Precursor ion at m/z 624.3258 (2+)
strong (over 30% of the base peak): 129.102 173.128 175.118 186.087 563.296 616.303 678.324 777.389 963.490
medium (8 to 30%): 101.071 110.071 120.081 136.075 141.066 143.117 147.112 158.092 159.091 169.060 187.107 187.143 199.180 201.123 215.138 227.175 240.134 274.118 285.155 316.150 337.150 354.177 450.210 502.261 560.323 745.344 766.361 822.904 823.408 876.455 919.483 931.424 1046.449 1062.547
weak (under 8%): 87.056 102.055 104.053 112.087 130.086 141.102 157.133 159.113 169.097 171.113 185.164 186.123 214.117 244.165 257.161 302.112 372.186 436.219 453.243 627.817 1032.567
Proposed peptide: ANVSVVDLTC(+71.04)R
Conf.: 99%
Modifications: propionamide on C10 | Explained intensity: 48% | Backbone bonds with an ion: 8 of 10 | Source protein: Glyceraldehyde-3-phosphate dehydrogenase (GAPDH, P04406) | Location: 238-248 | Protein's organism: Homo sapiens | Cleavage: one end was not made by the enzyme
Ion assignments: 175.118 is y1, 450.210 is y3, 563.296 is y4, 678.324 is y5, 777.389 is y6, 876.455 is y7, 963.490 is y8, 1062.547 is y9, 186.087 is b2, 285.155 is b3, 372.186 is b4, 169.060 is b2-17, 354.177 is b4-18, 453.243 is b5-18, 158.092 is a2, 257.161 is a3, 159.113 is VS-28 internal, 169.097 is VS-18 internal, 186.123 is NV-28 internal, 187.107 is VS internal, 187.143 is LT-28 internal, 214.117 is NV internal, 215.138 is LT internal, 87.056 is imm(N), 112.087 is imm(R-17)

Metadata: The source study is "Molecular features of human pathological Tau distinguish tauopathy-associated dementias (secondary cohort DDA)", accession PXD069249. The biological source of the sample is Homo sapiens. Conditions of this sample: material: brain tissue, Brodmann area 39; extract: sarkosyl-insoluble fraction; clinical group: progressive supranuclear palsy. Proteins were digested with trypsin. Spectra were recorded on Q Exactive HF using HCD fragmentation.